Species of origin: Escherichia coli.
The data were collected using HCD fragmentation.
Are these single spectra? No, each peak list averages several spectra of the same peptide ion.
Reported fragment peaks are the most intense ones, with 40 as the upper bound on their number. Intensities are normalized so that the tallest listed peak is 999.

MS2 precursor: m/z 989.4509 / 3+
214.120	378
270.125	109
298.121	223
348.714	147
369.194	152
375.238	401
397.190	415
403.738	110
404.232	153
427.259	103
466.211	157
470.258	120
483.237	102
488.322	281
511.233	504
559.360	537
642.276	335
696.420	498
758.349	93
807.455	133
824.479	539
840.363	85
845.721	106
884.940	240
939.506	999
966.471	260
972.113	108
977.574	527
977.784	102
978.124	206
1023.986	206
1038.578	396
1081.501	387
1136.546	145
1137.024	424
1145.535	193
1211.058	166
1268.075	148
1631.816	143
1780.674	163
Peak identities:
internal VN: 214.120
b2-NH3: 298.121
y6 2+: 348.714
y3: 375.238
b3-NH3: 397.190
y7-H2O 2+: 403.738
y7-NH3 2+: 404.232
y8 2+: 470.258
y4: 488.322
b4-NH3: 511.233
y5: 559.360
y6: 696.420
y7-NH3: 807.455
y7: 824.479
y8: 939.506
y9: 1038.578
y20-H2O 2+: 1211.058
y21-H2O 2+: 1268.075
Assignment: QWVNM(ox)QDDYHCIYCIVDQHAITVR
Est. probability: 75%
Competing matches: QWVNMQDDYH(ox)CIYCIVDQHAITVR (10%)